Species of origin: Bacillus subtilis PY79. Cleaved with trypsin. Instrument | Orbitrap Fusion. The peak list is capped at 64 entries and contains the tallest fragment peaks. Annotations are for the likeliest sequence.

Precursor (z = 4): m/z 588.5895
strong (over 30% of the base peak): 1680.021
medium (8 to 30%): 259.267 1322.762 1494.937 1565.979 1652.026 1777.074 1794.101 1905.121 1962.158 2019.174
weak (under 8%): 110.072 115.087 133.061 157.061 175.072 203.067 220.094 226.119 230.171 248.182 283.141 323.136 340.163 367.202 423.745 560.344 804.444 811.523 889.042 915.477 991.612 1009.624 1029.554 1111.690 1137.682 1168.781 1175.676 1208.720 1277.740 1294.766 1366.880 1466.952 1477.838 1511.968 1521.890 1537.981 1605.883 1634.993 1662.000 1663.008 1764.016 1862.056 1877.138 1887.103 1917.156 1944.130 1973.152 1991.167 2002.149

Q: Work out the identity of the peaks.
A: y1 at 133.061, y2 at 220.094, b3 at 811.523, b4 at 1168.781, b6 at 1366.880, b7 at 1494.937, b8 at 1565.979, b9 at 1680.021, b10 at 1777.074, b10(2+) at 889.042, b11 at 1905.121, b12 at 1962.158, b13 at 2019.174, y2-NH3 at 203.067, b9-H2O at 1662.000, b9-NH3 at 1663.008, b12-H2O at 1944.130, b13-NH3 at 2002.149, a7 at 1466.952, a8 at 1537.981, a9 at 1652.026, a11 at 1877.138, int(PQ) at 226.119, int(ANP) at 283.141, int(NPQ) at 340.163, immonium H at 110.072, tag ion at 230.171

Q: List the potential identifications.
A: (+229.16)-K(+229.16)HSK(+229.16)PTQANPQGGISN
Posterior probability: 99%

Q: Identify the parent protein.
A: Large ribosomal subunit protein uL24 (rplX, P0CI78), residues 43 to 58.

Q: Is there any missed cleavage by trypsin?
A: Count: 1. Location: after K1.

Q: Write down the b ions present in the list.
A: b3, b4, b6, b7, b8, b9, b10, b11, b12 and b13.

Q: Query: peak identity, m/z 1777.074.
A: The signal at m/z 1777.074 is annotated b10: the first 10 residues (KHSKPTQANP), charge 1+.